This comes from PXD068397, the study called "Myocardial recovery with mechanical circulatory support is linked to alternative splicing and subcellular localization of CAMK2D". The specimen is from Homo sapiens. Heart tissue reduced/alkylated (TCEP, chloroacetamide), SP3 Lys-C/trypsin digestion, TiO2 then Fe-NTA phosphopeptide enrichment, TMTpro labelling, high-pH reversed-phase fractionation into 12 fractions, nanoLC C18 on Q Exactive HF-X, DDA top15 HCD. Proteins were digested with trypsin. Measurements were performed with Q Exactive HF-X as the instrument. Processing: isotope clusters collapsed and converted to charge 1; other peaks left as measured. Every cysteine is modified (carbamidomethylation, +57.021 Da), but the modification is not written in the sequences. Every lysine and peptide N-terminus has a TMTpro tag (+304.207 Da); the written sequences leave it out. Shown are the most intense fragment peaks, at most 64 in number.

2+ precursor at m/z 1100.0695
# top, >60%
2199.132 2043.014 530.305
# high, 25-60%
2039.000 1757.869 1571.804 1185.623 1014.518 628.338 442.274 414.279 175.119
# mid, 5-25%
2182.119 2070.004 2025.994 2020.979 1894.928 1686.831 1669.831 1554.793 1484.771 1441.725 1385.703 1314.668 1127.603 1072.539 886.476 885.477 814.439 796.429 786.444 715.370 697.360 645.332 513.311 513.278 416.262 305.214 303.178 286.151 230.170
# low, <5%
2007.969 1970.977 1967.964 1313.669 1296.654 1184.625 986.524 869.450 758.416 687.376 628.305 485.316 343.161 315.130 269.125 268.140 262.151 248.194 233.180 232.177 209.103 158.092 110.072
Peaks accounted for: 110.072 imm. H, 158.092 y1-NH3, 175.119 y1, 286.151 y2-NH3, 303.178 y2, 305.214 cleaved tag, 315.130 internal GEQ, 343.161 internal IDN, 414.279 a1, 416.262 y3, 442.274 b1, 485.316 a2, 513.278 y4-NH3, 513.311 b2, 530.305 y4, 628.305 y5-NH3, 628.338 b3, 645.332 y5, 687.376 a4, 697.360 b4-H2O, 715.370 b4, 758.416 y6, 786.444 a5, 796.429 b5-H2O, 814.439 b5, 869.450 y7-NH3, 885.477 b6, 886.476 y7, 986.524 a7, 1014.518 b7, 1072.539 y9, 1127.603 b8, 1184.625 b9, 1185.623 y10, 1296.654 y11-H2O, 1313.669 b10, 1314.668 y11, 1385.703 y12, 1441.725 b11, 1484.771 y13, 1571.804 y14, 1669.831 b13, 1686.831 y15, 1757.869 y16, 2199.132 parent
Sequences that fit:
1. HADSVAELGEQIDNLQR (99%)
Modifications: only the fixed ones
Calculated monoisotopic mass: 2198.1252 Da
Mass error: -0.3 ppm
Share of listed intensity explained: 79%
Backbone bonds with an ion: 16 of 16
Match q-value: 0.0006